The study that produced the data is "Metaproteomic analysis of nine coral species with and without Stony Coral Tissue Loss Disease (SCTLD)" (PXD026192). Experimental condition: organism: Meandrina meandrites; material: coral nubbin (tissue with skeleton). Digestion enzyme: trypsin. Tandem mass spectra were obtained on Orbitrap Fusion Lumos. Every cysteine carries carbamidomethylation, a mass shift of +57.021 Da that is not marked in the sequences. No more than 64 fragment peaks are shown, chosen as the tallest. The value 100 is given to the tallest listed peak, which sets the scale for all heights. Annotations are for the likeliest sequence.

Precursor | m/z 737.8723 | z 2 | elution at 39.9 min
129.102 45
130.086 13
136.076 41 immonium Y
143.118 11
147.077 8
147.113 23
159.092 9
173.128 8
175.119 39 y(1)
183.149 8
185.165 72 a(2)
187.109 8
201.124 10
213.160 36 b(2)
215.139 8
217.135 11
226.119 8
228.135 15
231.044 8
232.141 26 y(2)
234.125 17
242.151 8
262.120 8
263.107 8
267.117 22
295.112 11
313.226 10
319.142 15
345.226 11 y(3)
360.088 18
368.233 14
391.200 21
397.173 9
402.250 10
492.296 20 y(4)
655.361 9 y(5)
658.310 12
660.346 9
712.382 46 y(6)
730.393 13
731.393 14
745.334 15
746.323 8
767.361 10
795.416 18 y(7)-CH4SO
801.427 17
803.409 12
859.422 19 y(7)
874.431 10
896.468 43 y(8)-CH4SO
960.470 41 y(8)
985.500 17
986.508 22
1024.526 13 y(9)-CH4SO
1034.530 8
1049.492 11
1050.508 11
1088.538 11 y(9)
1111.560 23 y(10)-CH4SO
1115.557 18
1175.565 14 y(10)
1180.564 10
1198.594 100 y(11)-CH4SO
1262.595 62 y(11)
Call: IVSSQTM(+15.99)GYFLGR
Conf.: 99%
Mods: oxidation on M7
Elemental formula: C65H103N17O20S
Mass error: +1.0 ppm
Bonds covered: 11 of 12
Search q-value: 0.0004
Observed mass: 1473.730 Da
Order taken from the database: I1-V2